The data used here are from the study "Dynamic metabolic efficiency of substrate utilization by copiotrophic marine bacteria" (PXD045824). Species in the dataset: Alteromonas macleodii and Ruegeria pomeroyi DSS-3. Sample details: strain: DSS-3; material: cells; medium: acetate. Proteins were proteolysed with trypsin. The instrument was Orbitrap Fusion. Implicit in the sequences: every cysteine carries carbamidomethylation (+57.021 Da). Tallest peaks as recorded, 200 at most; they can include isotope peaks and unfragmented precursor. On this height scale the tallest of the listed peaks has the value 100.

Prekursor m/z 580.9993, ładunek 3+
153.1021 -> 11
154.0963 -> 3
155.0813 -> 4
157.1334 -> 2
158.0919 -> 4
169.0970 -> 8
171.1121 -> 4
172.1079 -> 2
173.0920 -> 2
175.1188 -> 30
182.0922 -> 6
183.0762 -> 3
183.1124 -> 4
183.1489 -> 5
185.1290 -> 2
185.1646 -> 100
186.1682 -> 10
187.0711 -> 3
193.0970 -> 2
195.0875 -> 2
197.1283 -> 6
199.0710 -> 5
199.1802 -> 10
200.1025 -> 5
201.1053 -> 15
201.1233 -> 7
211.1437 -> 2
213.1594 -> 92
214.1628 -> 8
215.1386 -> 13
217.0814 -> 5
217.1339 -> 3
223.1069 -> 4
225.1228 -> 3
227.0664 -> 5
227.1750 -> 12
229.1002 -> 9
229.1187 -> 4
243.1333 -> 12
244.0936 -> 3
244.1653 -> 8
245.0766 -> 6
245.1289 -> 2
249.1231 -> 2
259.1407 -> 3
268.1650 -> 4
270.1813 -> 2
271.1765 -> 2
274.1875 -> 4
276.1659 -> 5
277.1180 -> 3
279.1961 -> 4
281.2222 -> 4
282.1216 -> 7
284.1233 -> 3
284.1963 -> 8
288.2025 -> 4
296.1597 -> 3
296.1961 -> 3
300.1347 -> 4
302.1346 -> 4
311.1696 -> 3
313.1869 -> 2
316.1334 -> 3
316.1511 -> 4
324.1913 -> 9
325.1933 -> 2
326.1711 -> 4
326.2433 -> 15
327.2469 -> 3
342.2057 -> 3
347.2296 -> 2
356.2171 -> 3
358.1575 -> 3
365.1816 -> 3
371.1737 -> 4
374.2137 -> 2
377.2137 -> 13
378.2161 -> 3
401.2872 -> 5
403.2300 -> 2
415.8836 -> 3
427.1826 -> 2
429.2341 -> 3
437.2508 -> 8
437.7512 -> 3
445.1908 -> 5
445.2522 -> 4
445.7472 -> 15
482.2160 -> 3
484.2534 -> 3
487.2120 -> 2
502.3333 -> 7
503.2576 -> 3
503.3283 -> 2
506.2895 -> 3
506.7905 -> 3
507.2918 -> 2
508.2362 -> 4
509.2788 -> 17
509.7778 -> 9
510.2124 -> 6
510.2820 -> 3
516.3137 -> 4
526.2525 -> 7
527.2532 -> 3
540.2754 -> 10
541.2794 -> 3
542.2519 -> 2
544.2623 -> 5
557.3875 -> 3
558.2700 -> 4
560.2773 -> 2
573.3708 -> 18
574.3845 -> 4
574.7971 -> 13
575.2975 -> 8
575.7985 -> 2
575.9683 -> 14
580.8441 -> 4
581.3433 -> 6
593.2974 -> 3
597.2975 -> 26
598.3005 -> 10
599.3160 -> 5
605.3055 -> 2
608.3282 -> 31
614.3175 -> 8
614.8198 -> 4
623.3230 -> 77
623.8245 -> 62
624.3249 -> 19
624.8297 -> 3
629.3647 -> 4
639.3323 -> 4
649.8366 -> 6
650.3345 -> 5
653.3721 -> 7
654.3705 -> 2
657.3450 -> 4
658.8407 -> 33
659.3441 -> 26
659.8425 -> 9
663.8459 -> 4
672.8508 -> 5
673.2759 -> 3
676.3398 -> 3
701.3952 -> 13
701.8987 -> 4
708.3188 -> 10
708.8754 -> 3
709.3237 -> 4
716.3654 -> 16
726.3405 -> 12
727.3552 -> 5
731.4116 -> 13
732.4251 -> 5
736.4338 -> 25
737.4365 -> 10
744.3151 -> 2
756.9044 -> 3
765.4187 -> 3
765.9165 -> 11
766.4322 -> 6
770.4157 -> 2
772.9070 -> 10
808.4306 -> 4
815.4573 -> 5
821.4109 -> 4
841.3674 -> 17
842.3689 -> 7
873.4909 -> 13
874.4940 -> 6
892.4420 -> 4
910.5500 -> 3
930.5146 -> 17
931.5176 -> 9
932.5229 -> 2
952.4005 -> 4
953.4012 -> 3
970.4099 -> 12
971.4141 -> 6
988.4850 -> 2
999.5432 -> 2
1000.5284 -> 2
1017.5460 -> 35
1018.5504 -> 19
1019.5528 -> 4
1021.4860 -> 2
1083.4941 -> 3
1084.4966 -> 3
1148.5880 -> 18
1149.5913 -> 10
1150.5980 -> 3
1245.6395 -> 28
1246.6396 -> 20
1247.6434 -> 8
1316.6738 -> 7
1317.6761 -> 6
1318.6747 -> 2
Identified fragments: 155.0813 int(AT-18); 158.0919 y1-17; 169.0970 int(AP); 171.1121 int(VA); 173.0920 int(AT); 175.1188 y1; 185.1646 a2; 186.1682 a2 isotope; 195.0875 int(GH); 197.1283 int(TL-18); 199.1802 int(LL-28); 201.1053 int(PM-28); 213.1594 b2; 214.1628 b2 isotope; 215.1386 int(TL); 227.1750 int(LL); 229.1002 int(PM); 268.1650 int(VAP); 271.1765 y2-17; 282.1216 int(SGH); 284.1963 int(LVA); 288.2025 y2; 300.1347 int(APM); 316.1334 int(PMS); 326.2433 b3; 327.2469 b3 isotope; 401.2872 y3; 437.2508 y7^2; 437.7512 y7^2 isotope; 502.3333 y4; 509.2788 y9^2; 509.7778 y9^2 isotope; 510.2124 int(PMSGH); 510.2820 y14^3; 573.3708 y5; 574.7971 y10^2; 575.2975 y10^2 isotope; 575.7985 y10^2 2nd isotope; 614.3175 y11-18^2; 614.8198 y11-18^2 isotope; 623.3230 y11^2; 623.8245 y11^2 isotope; 624.3249 y11^2 2nd isotope; 624.8297 y11^2 3rd isotope; 649.8366 y12-18^2; 650.3345 y12-18^2 isotope; 658.8407 y12^2; 659.3441 y12^2 isotope; 659.8425 y12^2 2nd isotope; 673.2759 int(PMSGHY); 736.4338 y6; 737.4365 y6 isotope; 873.4909 y7; 874.4940 y7 isotope; 930.5146 y8; 931.5176 y8 isotope; 932.5229 y8 2nd isotope; 999.5432 y9-18; 1000.5284 y9-17; 1017.5460 y9; 1018.5504 y9 isotope; 1019.5528 y9 2nd isotope; 1148.5880 y10; 1149.5913 y10 isotope; 1150.5980 y10 2nd isotope; 1245.6395 y11; 1246.6396 y11 isotope; 1247.6434 y11 2nd isotope; 1316.6738 y12; 1317.6761 y12 isotope; 1318.6747 y12 2nd isotope
Assignment: VLLVAPMSGHYATLLR [0.99]
Molecular formula: C80H133N21O20S
Calculated monoisotopic mass: 1739.9756 Da
Share of listed intensity explained: 60%
Protein: Polyhydroxyalkanoate depolymerase, intracellular (phaZ, Q5LTW9)
Species: Ruegeria pomeroyi
Observed mass: 1739.976 Da
Order taken from the database: V1-L2
Probable second peptide in the scan: FEGVTSVEALDDMTVK, charge 3, m/z 580.95; its peaks: 277.1180 b2; 347.2296 y3; 593.2974 y5; 708.3188 y6; 821.4109 y7; 892.4420 y8; 1021.4860 y9